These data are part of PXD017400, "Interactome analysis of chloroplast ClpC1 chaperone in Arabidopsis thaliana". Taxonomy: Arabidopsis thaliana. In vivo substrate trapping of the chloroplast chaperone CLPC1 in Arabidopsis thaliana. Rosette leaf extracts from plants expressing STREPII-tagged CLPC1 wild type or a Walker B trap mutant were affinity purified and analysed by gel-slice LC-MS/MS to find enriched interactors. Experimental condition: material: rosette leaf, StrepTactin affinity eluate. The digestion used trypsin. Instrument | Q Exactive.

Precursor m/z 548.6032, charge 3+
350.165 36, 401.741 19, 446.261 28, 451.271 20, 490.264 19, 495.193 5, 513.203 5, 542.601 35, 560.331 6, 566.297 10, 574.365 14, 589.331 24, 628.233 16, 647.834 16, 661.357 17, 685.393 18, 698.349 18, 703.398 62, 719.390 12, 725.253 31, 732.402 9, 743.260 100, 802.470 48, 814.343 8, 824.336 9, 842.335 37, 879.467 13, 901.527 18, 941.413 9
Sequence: [Gln->pyro-Glu]-QHTYDDVVEKVAEK
Confidence in the match: confident
Mods: cyclisation to pyroglutamate on the N-terminus | Molecular formula: C72H110N18O26 | Intensity explained: 78% | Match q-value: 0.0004 | Precursor neutral mass: 1642.788 Da
Peaks accounted for:
y7++: 401.741
y4+: 446.261
y8++: 451.271
b4-H2O+: 495.193
b4+: 513.203
p-H2O+++: 542.601
y10++: 566.297
y5+: 574.365
b5+: 628.233
y11++: 647.834
y6-H2O+: 685.393
y12++: 698.349
y6+: 703.398
b6-H2O+: 725.253
b6+: 743.260
y7+: 802.470
b7-H2O+: 824.336
b7+: 842.335
y8+: 901.527
b8+: 941.413